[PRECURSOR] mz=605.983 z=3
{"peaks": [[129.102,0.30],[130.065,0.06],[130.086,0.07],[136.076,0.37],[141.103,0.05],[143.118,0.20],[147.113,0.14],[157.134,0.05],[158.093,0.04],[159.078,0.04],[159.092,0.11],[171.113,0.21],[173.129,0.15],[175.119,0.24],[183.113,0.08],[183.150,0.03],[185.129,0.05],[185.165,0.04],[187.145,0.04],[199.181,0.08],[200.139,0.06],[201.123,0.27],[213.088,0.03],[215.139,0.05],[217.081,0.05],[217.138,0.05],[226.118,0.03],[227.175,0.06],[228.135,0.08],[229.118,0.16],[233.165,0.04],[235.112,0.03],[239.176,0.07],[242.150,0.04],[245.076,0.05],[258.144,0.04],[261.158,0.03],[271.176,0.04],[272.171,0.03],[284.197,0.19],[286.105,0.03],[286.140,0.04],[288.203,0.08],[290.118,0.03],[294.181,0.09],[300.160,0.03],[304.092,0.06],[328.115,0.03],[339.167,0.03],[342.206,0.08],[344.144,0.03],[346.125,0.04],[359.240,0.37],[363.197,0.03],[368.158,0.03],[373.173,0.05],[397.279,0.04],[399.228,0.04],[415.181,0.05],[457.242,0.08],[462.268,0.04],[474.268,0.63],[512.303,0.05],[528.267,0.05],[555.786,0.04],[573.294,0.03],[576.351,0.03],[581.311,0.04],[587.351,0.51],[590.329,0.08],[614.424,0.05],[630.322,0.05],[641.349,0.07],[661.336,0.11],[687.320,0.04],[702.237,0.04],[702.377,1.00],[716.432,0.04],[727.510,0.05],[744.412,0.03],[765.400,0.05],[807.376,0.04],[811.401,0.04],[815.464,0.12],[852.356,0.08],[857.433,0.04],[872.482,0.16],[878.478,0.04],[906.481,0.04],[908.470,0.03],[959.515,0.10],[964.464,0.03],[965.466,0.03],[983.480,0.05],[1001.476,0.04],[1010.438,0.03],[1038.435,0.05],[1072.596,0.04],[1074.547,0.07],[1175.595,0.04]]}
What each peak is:
175.12  y1 +R
288.20  y2 +L
359.24  y3 +A
474.27  y4 +D
587.35  y5 +I
294.18  y5 2+
702.38  y6 +D
815.46  y7 +L
872.48  y8 +G
959.52  y9 +S
1074.55  y10 +D
1175.60  y11 +T
171.11  b2 +VA
284.20  b3 +I
397.28  b4 +L
512.30  b5 +D
641.35  b6 +E
857.43  b8 +TD
1001.48  b10 +SG
158.09  y1-NH3
271.18  y2-NH3
457.24  y4-NH3
399.23  y7-H2O 2+
983.48  b10-H2O
143.12  a2
908.47  parent 2+
157.13  int(AI-CO)
185.13  int(AI)
199.18  int(IL-CO)
201.12  int(LD-CO)
217.08  int(TD)
227.18  int(IL)
229.12  int(LD)
245.08  int(DE)
258.14  int(SGL)
286.14  int(GLD)
328.12  int(DET-H2O)
344.14  int(DID)
346.13  int(DET)
373.17  int(DSGL)
415.18  int(DIDA)
Possible peptides:
#1 VAILDETDSGLDIDALR - confident, 99%
PTMs: none; Monoisotopic mass: 1814.9262 Da; Explained intensity: 61%; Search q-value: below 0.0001

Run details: The sample derives from Maribacter sp. MAR_2009_72. The sample: strain: MAR_2009_72 (DSM 29384); material: cells; medium: HaHa_100V with 0.3 g/L casamino acids; treatment: galactose; dose: 2 g/L; time: harvest at OD600 0.25. Proteins were subjected to digestion with trypsin. MS/MS on Q Exactive HF, fragmentation by HCD.